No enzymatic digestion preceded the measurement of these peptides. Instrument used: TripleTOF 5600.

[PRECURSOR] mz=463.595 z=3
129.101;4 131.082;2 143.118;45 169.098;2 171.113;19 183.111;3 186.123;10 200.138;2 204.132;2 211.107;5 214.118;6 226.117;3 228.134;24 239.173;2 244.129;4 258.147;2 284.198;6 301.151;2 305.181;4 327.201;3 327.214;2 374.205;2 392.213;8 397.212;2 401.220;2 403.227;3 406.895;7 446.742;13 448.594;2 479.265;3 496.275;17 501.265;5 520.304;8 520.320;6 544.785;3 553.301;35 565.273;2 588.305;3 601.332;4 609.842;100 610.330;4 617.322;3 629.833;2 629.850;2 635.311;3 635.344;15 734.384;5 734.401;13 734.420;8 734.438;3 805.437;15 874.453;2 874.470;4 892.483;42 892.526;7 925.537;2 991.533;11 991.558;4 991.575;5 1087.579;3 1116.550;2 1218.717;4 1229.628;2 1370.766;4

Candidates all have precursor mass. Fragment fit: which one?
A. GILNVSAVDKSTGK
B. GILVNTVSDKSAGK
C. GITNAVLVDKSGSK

A, that is, GILNVSAVDKSTGK. Compare the matched b and y ions: 16 for A, 8 for B and 3 for C.

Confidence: 0.99
Peak annotations:
204.13  y2
305.18  y3
392.21  y4
520.30  y5
635.34  y6
734.40  y7
805.44  y8
403.23  y8^2
892.48  y9
446.74  y9^2
991.53  y10
496.28  y10^2
553.30  y11^2
609.84  y12^2
406.90  y12^3
171.11  b2
284.20  b3
129.10  y1-18
186.12  y2-18
374.21  y4-18
617.32  y6-18
874.47  y9-18
1087.58  y11-18
544.79  y11-17^2
601.33  y12-17^2
143.12  a2
200.14  internal LN-28
214.12  internal NV
228.13  internal LN
244.13  internal DK
258.15  internal VSA
301.15  internal NVS
327.20  internal LNV